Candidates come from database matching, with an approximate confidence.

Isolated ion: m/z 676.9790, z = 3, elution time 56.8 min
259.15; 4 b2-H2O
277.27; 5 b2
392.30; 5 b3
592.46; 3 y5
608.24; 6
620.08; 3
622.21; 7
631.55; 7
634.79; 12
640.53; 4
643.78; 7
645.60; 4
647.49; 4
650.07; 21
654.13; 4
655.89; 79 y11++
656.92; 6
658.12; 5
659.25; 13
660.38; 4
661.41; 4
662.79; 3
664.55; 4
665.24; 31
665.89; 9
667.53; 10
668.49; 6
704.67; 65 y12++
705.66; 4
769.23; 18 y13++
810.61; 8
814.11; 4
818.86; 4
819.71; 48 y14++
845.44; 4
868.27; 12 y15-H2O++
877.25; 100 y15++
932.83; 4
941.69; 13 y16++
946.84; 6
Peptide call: M[Oxidation]EDTEPFSEELLAAM[Oxidation]KR, probability 0.99
Modifications: oxidation on M1 and oxidation on M15 | Elemental formula: C85H137N21O32S2 | Calculated monoisotopic mass: 2027.9180 Da | Precursor error: -1.4 ppm | Bonds covered: 7 of 16 | From protein: Guanine nucleotide-binding protein G(O) subunit alpha (CGI_10014759, K1R2S6) | Protein positions: 114-130 | Organism: Magallana gigas | Neutral mass: 2027.915 Da | Order not fixed by the main ion series: F7-L12, A13-R17

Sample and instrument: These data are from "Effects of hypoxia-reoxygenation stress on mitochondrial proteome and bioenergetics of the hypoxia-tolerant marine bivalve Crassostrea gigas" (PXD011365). The material is from Magallana gigas. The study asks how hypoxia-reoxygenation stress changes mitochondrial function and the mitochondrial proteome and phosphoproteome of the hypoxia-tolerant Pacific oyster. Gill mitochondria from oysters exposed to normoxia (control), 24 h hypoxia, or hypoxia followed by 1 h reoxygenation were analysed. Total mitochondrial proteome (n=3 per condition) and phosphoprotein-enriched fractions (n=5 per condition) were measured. Sample details: material: gill mitochondria. Digestion: trypsin. Fragmented by CID. Fragment masses are of low resolution, good to about 0.5 m/z.